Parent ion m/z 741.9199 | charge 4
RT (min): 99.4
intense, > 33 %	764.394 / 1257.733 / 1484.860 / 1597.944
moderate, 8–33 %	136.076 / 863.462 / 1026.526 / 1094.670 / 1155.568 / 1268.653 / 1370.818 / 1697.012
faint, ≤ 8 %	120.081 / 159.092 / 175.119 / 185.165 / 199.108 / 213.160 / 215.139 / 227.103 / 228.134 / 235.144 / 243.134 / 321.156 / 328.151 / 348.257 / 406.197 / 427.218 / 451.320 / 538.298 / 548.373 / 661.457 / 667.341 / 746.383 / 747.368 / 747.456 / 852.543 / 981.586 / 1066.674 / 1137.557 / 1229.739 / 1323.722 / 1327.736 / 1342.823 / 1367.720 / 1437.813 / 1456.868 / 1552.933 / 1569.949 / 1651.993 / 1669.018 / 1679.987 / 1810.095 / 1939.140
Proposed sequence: [TMTpro]-K[TMTpro]DELYLNLVLEYVPETVYR
How sure: confident, 99%
Modified residues: a TMTpro tag on the N-terminus and a TMTpro tag on K1
Molecular formula: C126[13C]14H220N26[15N]4O39
Monoisotopic mass: 2963.6505 Da
Explained intensity: 96%
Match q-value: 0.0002
Source protein: Glycogen synthase kinase-3 alpha (Gsk3a, P18265)
Taxon: Rattus norvegicus
Precursor neutral mass: 2963.650 Da
Order not shown by the fragments: K1-D2, T16-Y18
Identified fragments: 175.119 is y1, 538.298 is y4, 667.341 is y5, 764.394 is y6, 863.462 is y7, 1026.526 is y8, 1155.568 is y9, 1268.653 is y10, 1367.720 is y11, 852.543 is b2, 981.586 is b3, 1094.670 is b4, 1257.733 is b5, 1370.818 is b6, 1484.860 is b7, 1597.944 is b8, 1697.012 is b9, 1810.095 is b10, 1939.140 is b11, 321.156 is y2-17, 746.383 is y6-18, 747.368 is y6-17, 1137.557 is y9-18, 1679.987 is b9-17, 1066.674 is a4, 1229.739 is a5, 1342.823 is a6, 1456.868 is a7, 1569.949 is a8, 1669.018 is a9, 185.165 is internal LV-28, 199.108 is internal PE-28, 213.160 is internal LV, 215.139 is internal EL-28, 227.103 is internal PE, 228.134 is internal LN, 243.134 is internal EL, 328.151 is internal PET, 406.197 is internal ELY, 427.218 is internal VPET, 136.076 is Y immonium

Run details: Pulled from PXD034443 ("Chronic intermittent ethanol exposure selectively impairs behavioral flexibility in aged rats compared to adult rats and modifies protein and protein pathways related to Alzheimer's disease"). In terms of species, the sample is from Rattus norvegicus. Sample conditions: material: hippocampus; time: aged (70 weeks old at start); tmt mix: ethanol gavage and water gavage rats; fraction: 7. Proteins were subjected to digestion with trypsin. Spectra from Q Exactive HF.